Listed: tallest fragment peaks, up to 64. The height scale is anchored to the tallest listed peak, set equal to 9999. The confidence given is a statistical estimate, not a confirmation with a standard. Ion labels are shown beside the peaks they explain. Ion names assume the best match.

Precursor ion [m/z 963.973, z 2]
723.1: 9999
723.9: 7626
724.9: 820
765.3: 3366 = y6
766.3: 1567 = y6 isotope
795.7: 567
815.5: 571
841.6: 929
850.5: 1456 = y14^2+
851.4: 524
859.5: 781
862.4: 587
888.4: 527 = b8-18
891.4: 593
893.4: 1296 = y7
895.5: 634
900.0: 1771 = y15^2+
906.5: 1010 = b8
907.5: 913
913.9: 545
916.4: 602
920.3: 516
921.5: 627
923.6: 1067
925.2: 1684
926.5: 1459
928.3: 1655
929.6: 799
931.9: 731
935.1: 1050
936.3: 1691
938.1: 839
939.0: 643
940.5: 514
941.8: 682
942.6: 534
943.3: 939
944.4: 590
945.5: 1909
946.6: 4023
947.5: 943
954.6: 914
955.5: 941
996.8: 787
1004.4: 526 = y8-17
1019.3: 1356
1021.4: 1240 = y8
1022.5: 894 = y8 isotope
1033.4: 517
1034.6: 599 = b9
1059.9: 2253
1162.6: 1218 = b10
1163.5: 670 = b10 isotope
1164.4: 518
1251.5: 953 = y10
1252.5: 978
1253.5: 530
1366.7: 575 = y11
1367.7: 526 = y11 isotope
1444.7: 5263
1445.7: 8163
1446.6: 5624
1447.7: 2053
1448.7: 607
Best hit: KVEGFDMVQKPSNYER
Reliability: probable
PTMs: none; Elemental formula: C84H131N23O27S; Intensity explained: 19%; Bonds covered: 7 of 15; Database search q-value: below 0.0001; From protein: Perilipin-2 (Plin2, P43883); Position in protein: 202-217; Taxon: Mus musculus; Measured neutral mass: 1925.931 Da; Residues the ladder does not order: E3-F5, M7-V8, P11-R16

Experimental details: This one is from Mus musculus. Experimental condition: material: pulmonary artery smooth muscle cells; genotype: BMPR2 mutant, PERK conditional knockout; treatment: hypoxia. Digestion: trypsin. The instrument used was Orbitrap Fusion ETD. Fragment m/z values are accurate only to about 0.5.